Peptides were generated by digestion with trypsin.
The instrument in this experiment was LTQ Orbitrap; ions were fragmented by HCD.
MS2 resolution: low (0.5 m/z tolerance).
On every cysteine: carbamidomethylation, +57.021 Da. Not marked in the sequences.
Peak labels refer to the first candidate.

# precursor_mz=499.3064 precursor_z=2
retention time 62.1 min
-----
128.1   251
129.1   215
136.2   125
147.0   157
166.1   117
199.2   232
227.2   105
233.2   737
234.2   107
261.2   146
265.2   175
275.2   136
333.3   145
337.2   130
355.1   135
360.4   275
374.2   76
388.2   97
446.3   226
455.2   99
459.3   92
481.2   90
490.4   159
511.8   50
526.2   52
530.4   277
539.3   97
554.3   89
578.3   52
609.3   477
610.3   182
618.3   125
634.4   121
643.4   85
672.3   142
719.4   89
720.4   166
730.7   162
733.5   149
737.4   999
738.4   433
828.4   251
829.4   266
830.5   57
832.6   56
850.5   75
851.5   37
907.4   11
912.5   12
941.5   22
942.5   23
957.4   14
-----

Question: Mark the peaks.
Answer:
147.0 y1
275.2 y2
337.2 b4-H2O
355.1 b4
388.2 y3
459.3 y4
490.4 precursor-H2O++
530.4 y5
539.3 b6
643.4 y6
730.7 y7
829.4 y8
830.5 y8 M+1

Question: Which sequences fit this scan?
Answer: [Gln->pyro-Glu]-QGVSLAALKK, 0.99

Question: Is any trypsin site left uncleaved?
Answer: Yes, 1; the enzyme did not cut after K9.

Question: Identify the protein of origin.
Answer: Histone H1 (si:dkey-261m9.12, E7F5A4), residues 44 to 53.

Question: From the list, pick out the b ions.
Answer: b4 and b6.

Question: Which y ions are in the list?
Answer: y1, y2, y3, y4, y5, y6, y7 and y8.